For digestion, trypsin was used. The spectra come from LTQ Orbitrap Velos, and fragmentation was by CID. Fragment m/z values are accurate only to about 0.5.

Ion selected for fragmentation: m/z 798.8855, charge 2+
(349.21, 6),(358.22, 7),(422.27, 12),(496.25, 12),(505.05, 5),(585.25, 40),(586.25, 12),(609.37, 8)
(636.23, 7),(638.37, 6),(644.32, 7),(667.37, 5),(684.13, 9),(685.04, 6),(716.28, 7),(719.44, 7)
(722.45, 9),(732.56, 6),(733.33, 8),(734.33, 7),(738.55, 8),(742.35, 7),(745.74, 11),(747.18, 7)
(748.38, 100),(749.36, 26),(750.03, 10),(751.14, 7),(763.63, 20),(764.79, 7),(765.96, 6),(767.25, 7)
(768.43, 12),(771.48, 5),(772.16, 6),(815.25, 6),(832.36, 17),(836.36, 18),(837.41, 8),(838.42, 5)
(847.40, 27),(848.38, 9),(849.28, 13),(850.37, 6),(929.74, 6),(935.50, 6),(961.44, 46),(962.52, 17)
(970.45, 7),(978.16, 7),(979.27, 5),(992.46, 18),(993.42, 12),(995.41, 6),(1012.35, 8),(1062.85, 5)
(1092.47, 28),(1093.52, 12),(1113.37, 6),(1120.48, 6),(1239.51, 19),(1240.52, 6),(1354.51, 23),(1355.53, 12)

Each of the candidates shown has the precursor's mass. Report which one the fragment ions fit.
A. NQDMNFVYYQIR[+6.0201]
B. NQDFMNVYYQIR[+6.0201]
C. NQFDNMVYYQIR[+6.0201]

The answer is B. b and y ions with a match: 11 for A, 15 for B and 12 for C.

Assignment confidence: 99%
Identified fragments: 748.38 y5 | 961.44 y7 | 585.25 y4 | 1092.47 y8 | 847.40 y6 | 749.36 y5 M+1 | 1354.51 y10 | 1239.51 y9 | 962.52 y7 M+1 | 849.28 b7 | 422.27 y3 | 1093.52 y8 M+1 | 1355.53 y10 M+1 | 586.25 y4 M+1 | 848.38 y6 M+1 | 1012.35 b8 | 636.23 b5 | 995.41 b8-NH3 | 1240.52 y9 M+1 | 850.37 b7 M+1 | 505.05 b4